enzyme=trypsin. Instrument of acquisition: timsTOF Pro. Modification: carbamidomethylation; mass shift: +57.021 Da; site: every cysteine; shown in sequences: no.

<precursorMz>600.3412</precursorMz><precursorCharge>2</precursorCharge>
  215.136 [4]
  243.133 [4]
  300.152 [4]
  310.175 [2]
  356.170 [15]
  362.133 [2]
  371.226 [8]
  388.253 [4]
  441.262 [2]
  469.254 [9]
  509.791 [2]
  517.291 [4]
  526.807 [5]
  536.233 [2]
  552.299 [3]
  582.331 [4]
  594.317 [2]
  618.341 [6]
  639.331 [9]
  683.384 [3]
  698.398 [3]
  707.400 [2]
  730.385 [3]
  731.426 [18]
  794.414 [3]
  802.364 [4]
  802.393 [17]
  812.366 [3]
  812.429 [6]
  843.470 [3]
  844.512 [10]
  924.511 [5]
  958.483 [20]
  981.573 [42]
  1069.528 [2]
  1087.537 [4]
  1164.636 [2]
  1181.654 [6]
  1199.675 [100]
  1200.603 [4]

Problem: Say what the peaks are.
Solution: y_3 at 388.253, y_4 at 517.291, y_5 at 618.341, y_6 at 731.426, y_7 at 844.512, y_8 at 981.573, y_9(2+) at 526.807, b_3 at 356.170, b_4 at 469.254, b_5 at 582.331, b_6 at 683.384, b_7 at 812.429, y_3-NH3 at 371.226, b_7-H2O at 794.414, a_4 at 441.262, parent at 1199.675

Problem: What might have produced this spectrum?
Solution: FAHILTELQK, almost certain

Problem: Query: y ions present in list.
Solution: y3, y4, y5, y6, y7, y8 and y9.

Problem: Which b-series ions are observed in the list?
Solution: b3, b4, b5, b6 and b7.

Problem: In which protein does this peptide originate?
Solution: Protein SEY1 (SEY1, Q99287), residues 644 to 653.

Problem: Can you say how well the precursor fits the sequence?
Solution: Error in ppm: -2.6 (calculated m/z 600.3428).